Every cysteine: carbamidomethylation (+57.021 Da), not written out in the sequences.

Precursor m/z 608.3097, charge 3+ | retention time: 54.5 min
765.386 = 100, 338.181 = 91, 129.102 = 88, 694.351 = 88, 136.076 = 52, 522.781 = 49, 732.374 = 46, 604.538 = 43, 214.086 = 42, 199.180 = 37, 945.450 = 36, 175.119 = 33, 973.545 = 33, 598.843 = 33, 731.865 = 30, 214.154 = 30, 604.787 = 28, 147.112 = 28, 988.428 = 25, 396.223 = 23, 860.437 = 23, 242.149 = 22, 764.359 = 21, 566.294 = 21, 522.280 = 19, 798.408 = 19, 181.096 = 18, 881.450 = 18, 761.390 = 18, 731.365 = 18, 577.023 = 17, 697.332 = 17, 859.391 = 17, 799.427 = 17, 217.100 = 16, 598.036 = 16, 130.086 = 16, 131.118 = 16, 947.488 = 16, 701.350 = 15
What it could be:
- M[Oxidation]PPYKGPSAIAGALDYR (confidence 90%)
Molecular formula: C82H127N21O24S | Monoisotopic mass: 1821.9084 Da | Intensity explained: 38% | Bond coverage: 6 of 16 | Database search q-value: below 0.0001 | Stretches of unproven order: M1-A9, G12-A13, L14-D15
Assignments: imm Y (136.076); y(1) (175.119); b(2)-CH4SO (181.096); a(2) (217.100); int(IAG) (242.149); y(2) (338.181); y(4) (566.294); y(6) (694.351); y(7) (765.386); b(9)-CH4SO (881.450); b(9) (945.450)

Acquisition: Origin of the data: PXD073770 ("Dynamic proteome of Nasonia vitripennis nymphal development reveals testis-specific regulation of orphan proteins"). Source organism: Nasonia vitripennis. Protein digestion was performed with trypsin. The instrument in this experiment was Q Exactive HF.